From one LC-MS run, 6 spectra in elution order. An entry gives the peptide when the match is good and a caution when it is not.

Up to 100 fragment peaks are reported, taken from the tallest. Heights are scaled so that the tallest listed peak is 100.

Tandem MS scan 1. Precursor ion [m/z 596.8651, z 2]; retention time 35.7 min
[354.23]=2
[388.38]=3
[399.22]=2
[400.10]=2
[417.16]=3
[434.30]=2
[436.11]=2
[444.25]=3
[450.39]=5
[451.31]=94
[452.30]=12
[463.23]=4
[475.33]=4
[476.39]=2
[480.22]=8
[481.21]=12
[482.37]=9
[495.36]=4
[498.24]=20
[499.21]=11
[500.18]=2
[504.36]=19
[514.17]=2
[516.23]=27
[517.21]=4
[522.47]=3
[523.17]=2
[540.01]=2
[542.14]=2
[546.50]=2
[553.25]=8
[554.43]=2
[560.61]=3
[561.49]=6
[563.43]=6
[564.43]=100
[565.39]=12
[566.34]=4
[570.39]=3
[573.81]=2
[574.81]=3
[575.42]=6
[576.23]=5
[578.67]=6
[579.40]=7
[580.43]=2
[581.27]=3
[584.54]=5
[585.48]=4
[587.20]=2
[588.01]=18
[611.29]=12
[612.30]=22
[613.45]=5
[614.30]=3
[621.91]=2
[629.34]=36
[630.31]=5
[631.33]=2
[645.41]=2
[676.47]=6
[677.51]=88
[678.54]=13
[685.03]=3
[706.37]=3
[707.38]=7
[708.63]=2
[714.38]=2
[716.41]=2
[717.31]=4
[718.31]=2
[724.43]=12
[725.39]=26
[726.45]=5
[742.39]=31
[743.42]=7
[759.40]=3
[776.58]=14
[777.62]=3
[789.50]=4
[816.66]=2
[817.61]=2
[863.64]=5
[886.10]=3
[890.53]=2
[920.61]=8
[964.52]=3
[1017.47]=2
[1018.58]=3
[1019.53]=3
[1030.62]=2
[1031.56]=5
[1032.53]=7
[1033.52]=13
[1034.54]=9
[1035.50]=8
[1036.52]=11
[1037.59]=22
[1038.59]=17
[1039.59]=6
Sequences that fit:
#1 NASGSVILK(tmtpro) 99%
Backbone bonds with an ion: 7 of 8
Protein's organism: Homo sapiens
Neutral mass: 1191.716 Da
Peak assignments: {"564.43": "y2", "451.31": "y1", "677.51": "y3", "629.34": "b7", "742.39": "b8", "516.23": "b6", "725.39": "b8-NH3", "612.30": "b7-NH3", "498.24": "b6-H2O", "504.36": "y7 2+", "588.01": "p-H2O 2+", "776.58": "y4", "678.54": "y3 13C", "452.30": "y1 13C", "565.39": "y2 13C", "611.29": "b7-H2O", "724.43": "b8-H2O", "920.61": "y6", "743.42": "b8 13C", "863.64": "y5", "630.31": "b7 13C", "613.45": "b7-NH3 13C", "726.45": "b8-NH3 13C", "517.21": "b6 13C", "417.16": "b5", "777.62": "y4 13C", "399.22": "b5-H2O", "434.30": "y1-NH3"}

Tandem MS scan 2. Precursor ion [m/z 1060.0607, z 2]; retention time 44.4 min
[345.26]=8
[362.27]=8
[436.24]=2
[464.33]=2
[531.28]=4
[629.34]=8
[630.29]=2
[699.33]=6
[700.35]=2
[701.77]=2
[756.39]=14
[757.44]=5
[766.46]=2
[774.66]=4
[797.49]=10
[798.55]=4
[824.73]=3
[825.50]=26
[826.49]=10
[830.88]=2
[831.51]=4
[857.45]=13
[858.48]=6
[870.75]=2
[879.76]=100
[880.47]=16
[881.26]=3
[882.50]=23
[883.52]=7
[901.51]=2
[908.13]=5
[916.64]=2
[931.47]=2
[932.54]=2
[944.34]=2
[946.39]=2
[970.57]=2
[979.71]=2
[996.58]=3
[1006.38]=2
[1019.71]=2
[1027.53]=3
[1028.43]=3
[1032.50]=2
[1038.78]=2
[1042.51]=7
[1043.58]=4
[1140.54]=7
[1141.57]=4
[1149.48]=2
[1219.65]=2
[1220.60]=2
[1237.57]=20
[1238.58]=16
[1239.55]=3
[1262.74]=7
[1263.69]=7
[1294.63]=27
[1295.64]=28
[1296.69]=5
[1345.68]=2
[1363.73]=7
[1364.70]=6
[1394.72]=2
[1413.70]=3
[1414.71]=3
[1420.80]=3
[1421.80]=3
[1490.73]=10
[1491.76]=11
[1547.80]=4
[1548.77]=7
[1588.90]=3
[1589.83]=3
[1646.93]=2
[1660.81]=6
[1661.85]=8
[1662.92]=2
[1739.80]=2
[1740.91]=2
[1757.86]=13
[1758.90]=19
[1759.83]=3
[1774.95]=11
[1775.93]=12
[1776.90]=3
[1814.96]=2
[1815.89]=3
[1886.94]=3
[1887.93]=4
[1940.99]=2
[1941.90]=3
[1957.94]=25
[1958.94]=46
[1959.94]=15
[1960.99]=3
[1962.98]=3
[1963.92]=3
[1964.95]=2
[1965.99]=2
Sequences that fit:
#1 (tmtpro)-GPP(ox)GPVGPP(ox)GLTGPAGEP(ox)GR 75%
Neutral mass: 2118.107 Da
Peak assignments: {"879.76": "y19 2+", "1294.63": "y14", "825.50": "b6", "882.50": "b7", "1237.57": "y13", "1238.58": "y13 13C", "756.39": "y8", "1757.86": "y19", "857.45": "y9", "1775.93": "b17 13C", "1774.95": "b17", "1491.76": "y16 13C", "1490.73": "y16", "826.49": "b6 13C", "797.49": "a6", "362.27": "b1", "345.26": "y3", "1661.85": "y18 13C", "629.34": "b4", "1262.74": "b11", "883.52": "b7 13C", "1263.69": "b11 13C", "1140.54": "y12", "1363.73": "b12", "1660.81": "y18", "699.33": "y7", "1364.70": "b12 13C", "858.48": "y9 13C", "757.44": "y8 13C", "1547.80": "y17", "1141.57": "y12 13C", "1887.93": "b18", "531.28": "y5", "1420.80": "b13", "1589.83": "b15 13C", "1421.80": "b13 13C", "1027.53": "y11", "1588.90": "b15", "630.29": "b4 13C", "1219.65": "y13-H2O", "1345.68": "b12-H2O", "1149.48": "b10", "700.35": "y7 13C"}

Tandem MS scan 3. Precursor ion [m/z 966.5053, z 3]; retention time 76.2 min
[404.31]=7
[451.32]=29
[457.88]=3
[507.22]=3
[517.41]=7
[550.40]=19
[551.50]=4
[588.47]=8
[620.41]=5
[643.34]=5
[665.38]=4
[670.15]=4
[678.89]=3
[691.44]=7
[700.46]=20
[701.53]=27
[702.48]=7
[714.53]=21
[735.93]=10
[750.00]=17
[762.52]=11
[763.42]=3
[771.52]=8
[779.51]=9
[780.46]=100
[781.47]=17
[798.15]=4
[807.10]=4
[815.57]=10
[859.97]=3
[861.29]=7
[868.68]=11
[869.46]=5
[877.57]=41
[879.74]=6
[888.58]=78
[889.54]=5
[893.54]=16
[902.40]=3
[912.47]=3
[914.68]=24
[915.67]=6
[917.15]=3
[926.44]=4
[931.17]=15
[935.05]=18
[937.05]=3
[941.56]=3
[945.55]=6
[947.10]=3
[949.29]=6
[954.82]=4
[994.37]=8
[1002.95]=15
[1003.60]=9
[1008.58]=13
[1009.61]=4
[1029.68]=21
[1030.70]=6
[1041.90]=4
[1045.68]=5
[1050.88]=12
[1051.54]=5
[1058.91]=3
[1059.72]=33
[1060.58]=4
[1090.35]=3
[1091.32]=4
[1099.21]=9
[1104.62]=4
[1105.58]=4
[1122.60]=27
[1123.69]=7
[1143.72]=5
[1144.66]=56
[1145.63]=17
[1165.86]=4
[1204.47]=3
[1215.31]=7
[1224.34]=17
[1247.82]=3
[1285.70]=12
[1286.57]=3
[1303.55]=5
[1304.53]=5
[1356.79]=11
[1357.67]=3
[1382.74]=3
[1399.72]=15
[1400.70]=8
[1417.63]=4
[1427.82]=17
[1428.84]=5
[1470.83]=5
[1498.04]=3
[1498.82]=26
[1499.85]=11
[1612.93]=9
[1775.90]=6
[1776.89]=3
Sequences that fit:
#1 (tmtpro)-VIAINVDDPDAANYNDIN(deam)DVK(tmtpro) 98%
Backbone bonds with an ion: 19 of 20
Protein's organism: Homo sapiens
Neutral mass: 2896.494 Da
Peak assignments: {"780.46": "y4", "888.58": "b14 2+", "1144.66": "b8", "877.57": "y13 2+", "1059.72": "b17 2+", "451.32": "y1", "701.53": "b4", "1122.60": "y7", "1498.82": "b12", "914.68": "b6", "714.53": "b11 2+", "1029.68": "b7", "700.46": "y9 2+", "550.40": "y2", "935.05": "y14 2+", "1145.63": "b8 13C", "1427.82": "b11", "1224.34": "b20 2+", "781.47": "y4 13C", "750.00": "b12 2+", "893.54": "y5", "1399.72": "y9", "1002.95": "b16 2+", "1008.58": "y6", "1285.70": "y8", "762.52": "y11-H2O 2+ or y4-H2O", "1356.79": "b10", "868.68": "y13-H2O 2+", "1499.85": "b12 13C", "815.57": "b5", "735.93": "y10 2+", "1099.21": "y17 2+", "1612.93": "b13", "771.52": "y11 2+", "1400.70": "y9 13C", "588.47": "b3", "517.41": "b2", "404.31": "b1", "1123.69": "y7 13C", "702.48": "b4 13C", "1030.70": "b7 13C", "1775.90": "b14", "945.55": "b15 2+", "915.67": "b6 13C", "1470.83": "y10", "643.34": "y8 2+", "1428.84": "b11 13C", "807.10": "b13 2+", "1104.62": "y7-H2O", "665.38": "y3", "1009.61": "y6 13C", "551.50": "y2 13C", "1776.89": "b14 13C", "678.89": "b10 2+", "1286.57": "y8 13C", "1247.82": "y20 2+", "1382.74": "y9-NH3", "1357.67": "b10 13C"}

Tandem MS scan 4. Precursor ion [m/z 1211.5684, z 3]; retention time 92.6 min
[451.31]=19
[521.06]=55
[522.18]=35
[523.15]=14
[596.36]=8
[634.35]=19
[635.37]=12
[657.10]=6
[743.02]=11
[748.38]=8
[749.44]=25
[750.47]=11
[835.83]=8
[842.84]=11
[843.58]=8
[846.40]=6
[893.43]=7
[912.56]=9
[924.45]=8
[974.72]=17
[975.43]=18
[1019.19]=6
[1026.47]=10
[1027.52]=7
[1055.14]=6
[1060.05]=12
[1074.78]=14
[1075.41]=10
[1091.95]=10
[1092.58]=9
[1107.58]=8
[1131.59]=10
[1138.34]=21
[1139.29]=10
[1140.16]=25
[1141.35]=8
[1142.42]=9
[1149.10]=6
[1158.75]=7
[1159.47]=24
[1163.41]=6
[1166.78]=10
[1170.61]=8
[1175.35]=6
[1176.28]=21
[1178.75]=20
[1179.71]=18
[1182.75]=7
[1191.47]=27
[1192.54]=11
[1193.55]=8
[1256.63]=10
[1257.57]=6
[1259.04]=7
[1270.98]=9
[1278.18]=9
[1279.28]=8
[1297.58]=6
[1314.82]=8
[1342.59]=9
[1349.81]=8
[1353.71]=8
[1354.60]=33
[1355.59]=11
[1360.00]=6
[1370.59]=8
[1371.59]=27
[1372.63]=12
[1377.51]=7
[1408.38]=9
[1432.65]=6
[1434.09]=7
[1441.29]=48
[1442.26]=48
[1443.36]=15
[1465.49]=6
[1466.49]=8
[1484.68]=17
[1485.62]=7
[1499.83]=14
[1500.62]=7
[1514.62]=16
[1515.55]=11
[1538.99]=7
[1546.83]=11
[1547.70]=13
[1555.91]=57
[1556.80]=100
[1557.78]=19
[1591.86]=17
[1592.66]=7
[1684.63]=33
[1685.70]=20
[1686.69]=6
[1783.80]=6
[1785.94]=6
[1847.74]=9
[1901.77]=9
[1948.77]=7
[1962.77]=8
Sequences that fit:
#1 (tmtpro)-TLDPDDMVYC(cam)GIYDN(deam)ALDNDN(deam)YNLAK(tmtpro) 30%
#2 (tmtpro)-TLDPDDMVYC(cam)GIYDN(deam)ALDN(deam)DNYNLAK(tmtpro) 25%
#3 (tmtpro)-TLDPDDMVYC(cam)GIYDNALDN(deam)DN(deam)YNLAK(tmtpro) 20%
#4 (tmtpro)-TLDPDDMVYC(cam)GIYDN(deam)ALDNDNYN(deam)LAK(tmtpro) 5%
Too few site-determining ions to place the modification firmly.
Protein's organism: Homo sapiens
Neutral mass: 3631.683 Da
Peak assignments, taking the likeliest candidate: {"1555.91": "y11 or b24 2+", "1354.60": "b9", "1684.63": "b12", "1371.59": "y9", "1191.47": "b8", "1140.16": "y17 2+", "749.44": "y4", "1685.70": "b12 13C", "451.31": "y1", "634.35": "b3", "975.43": "y14 2+", "1591.86": "b25 2+", "1484.68": "y10", "1514.62": "b10", "1074.78": "b16 2+", "1060.05": "y16 2+", "635.37": "y3", "1372.63": "y9 13C", "743.02": "y10 2+", "1192.54": "b8 13C", "750.47": "y4 13C", "1355.59": "b9 13C", "1515.55": "b10 13C", "1256.63": "y8", "1270.98": "y19 2+", "1142.42": "y7", "912.56": "y5", "1092.58": "b7", "1847.74": "b13", "596.36": "b8 2+", "924.45": "b13 2+", "1962.77": "b14", "835.83": "y12 2+", "893.43": "y13 2+", "1485.62": "y10 13C", "1948.77": "y14", "846.40": "b5", "1257.57": "y8 13C"}

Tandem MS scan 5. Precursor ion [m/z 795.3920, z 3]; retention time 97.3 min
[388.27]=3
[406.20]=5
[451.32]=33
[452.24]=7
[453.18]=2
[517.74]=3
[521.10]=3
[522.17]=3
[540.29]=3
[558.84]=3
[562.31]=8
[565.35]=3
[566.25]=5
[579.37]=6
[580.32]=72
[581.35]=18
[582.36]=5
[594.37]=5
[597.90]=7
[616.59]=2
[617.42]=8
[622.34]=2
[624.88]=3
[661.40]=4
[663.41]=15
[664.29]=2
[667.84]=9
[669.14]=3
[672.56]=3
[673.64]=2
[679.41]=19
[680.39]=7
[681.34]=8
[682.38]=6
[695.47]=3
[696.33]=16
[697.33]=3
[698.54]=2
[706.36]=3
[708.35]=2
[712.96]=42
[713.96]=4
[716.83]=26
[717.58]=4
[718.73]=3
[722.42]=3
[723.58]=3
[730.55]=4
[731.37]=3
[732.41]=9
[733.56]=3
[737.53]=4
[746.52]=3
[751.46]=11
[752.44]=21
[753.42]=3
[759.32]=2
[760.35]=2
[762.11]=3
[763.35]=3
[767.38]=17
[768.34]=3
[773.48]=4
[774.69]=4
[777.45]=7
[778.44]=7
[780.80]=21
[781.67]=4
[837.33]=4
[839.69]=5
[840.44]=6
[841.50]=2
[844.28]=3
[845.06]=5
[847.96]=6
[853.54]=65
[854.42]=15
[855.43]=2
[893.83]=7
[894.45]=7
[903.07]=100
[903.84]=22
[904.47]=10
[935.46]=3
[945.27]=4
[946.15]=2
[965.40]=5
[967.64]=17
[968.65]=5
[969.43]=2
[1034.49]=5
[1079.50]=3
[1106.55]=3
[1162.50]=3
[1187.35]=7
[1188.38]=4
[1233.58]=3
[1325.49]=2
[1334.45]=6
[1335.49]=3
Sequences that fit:
#1 (tmtpro)-TC(cam)DGVQC(triox)AFEELVEK(tmtpro) 90%
Backbone bonds with an ion: 10 of 14
Protein's organism: Homo sapiens
Neutral mass: 2383.154 Da
Peak assignments: {"903.07": "b13 2+", "580.32": "y2", "853.54": "b12 2+", "451.32": "y1", "679.41": "y3", "581.35": "y2 13C", "967.64": "b14 2+", "663.41": "b3-H2O", "904.47": "y5-NH3", "667.84": "b9 2+", "732.41": "b10 2+", "681.34": "b3", "562.31": "y2-H2O", "680.39": "y3 13C", "452.24": "y1 13C", "566.25": "b2", "406.20": "b1", "965.40": "b6", "837.33": "b5", "664.29": "b3-H2O 13C"}

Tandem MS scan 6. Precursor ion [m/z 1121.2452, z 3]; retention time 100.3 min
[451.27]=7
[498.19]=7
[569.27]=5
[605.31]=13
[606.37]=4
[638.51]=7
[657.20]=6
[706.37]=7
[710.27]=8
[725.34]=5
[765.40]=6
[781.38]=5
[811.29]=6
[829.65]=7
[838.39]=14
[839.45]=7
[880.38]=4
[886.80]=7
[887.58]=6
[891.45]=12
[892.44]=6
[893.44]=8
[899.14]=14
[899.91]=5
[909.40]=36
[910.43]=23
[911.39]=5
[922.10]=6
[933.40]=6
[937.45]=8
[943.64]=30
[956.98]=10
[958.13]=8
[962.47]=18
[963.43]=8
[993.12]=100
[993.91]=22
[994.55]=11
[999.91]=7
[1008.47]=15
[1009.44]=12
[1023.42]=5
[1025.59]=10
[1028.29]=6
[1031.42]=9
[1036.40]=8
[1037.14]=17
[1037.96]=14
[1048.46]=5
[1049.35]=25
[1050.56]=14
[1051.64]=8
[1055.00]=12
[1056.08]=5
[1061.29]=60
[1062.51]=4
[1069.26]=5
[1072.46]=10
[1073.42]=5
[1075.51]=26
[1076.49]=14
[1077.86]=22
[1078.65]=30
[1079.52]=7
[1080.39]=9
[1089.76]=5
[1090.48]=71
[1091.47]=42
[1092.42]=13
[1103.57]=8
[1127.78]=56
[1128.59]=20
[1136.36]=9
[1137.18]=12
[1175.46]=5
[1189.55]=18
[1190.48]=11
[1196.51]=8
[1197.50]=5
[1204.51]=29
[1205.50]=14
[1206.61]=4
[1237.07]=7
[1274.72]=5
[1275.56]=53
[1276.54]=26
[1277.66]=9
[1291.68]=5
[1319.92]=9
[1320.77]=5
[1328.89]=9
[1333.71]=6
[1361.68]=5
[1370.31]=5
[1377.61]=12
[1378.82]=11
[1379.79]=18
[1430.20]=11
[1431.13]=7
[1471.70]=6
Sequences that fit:
#1 (tmtpro)-C(cam)GQQLAIEAPVDADLVSTVPESATPAALAY 90%
Backbone bonds with an ion: 12 of 29
Protein's organism: Homo sapiens
Neutral mass: 3360.714 Da
Peak assignments: {"993.12": "b16 2+", "1090.48": "y11", "1127.78": "b19-H2O 2+", "1275.56": "b9", "1091.47": "y11 13C", "943.64": "b15 2+", "1204.51": "b8", "1075.51": "b7", "1276.54": "b9 13C", "1189.55": "y12", "962.47": "b6", "1205.50": "b8 13C", "1076.49": "b7 13C", "605.31": "y6", "1377.61": "y14", "891.45": "b5", "1190.48": "y12 13C", "1072.46": "y11-H2O", "1328.89": "b23 2+", "963.43": "b6 13C", "706.37": "y7", "892.44": "b5 13C", "1471.70": "b11", "1073.42": "y11-H2O 13C", "606.37": "y6 13C"}

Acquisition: This sample is of Homo sapiens origin. Sample details: material: retina (macular punch inferior to fovea); mixed in multiplex: post-mortem interval 12 h and 18 h, 7 donors; fraction: high pH fraction 21% acetonitrile. Digest: trypsin. MS/MS on Orbitrap Eclipse, fragmentation by CID. Fragment tolerance: 0.5 m/z.